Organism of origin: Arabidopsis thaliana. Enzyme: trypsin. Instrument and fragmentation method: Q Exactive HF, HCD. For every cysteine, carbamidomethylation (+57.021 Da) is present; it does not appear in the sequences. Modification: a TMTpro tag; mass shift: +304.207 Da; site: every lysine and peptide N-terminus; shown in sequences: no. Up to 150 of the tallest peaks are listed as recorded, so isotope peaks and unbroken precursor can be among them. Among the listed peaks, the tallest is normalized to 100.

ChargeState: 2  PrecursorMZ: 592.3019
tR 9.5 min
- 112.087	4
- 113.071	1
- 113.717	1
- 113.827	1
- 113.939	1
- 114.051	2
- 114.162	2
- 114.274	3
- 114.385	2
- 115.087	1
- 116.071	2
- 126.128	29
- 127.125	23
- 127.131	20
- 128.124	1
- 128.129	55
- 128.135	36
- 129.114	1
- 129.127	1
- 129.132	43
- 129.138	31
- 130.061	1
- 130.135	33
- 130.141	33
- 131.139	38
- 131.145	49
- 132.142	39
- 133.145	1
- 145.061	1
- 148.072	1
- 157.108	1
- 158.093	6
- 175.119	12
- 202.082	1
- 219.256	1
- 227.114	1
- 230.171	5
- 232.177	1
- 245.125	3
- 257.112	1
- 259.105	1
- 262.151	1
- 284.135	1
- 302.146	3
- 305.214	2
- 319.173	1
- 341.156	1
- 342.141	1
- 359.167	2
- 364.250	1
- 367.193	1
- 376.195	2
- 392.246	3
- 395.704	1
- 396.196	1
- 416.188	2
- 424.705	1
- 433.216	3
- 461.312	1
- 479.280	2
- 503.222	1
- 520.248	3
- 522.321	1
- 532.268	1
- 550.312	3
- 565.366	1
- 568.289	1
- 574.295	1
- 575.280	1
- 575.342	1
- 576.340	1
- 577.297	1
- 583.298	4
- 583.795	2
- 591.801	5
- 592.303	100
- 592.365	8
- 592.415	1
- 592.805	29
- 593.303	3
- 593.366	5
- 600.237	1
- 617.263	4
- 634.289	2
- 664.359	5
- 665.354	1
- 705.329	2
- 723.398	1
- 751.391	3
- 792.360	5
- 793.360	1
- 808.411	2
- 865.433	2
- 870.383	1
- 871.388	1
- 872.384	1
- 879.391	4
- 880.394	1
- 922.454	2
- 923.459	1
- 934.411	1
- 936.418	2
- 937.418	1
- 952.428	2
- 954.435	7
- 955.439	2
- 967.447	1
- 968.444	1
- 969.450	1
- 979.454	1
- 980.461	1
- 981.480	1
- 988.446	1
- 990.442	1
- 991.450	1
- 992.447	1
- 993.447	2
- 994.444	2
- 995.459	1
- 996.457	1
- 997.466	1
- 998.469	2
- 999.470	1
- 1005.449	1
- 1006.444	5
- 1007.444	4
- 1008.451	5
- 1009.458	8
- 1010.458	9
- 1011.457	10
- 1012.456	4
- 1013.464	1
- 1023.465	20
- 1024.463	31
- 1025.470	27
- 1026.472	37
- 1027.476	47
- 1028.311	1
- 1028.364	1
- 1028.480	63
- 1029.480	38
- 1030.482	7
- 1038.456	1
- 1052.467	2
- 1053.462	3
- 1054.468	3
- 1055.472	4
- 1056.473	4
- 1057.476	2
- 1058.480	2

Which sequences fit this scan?
SSANSGGGSR - secure

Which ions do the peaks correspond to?
592.303 precursor^2; 128.129 reporter ion; 131.145 reporter ion; 129.132 reporter ion; 132.142 reporter ion; 131.139 reporter ion; 128.135 reporter ion; 130.141 reporter ion; 130.135 reporter ion; 129.138 reporter ion; 126.128 reporter ion; 592.805 precursor^2 iso1; 127.125 reporter ion; 127.131 reporter ion; 175.119 y1; 158.093 y1-NH3; 664.359 b4; 792.360 y9; 583.298 precursor-H2O^2; 112.087 imm R-NH3; 617.263 y7-NH3; 433.216 y5; 392.246 b1; 593.303 precursor^2 iso2; 550.312 b3; 302.146 y3-NH3; 245.125 y2-NH3; 520.248 y6; 751.391 b5; 808.411 b6; 583.795 precursor-H2O^2 iso1; 705.329 y8; 922.454 b8; 479.280 b2; 359.167 y4-NH3; 416.188 y5-NH3; 305.214 whole tag; 376.195 y4; 865.433 b7; 634.289 y7; 503.222 y6-NH3; 128.124 reporter ion; 723.398 a5; 129.114 imm R; 319.173 y3; 262.151 y2; 793.360 y9 iso1; 522.321 a3; 133.145 reporter ion; 157.108 y1-H2O; 129.127 reporter ion; 364.250 a1; 923.459 b8 iso1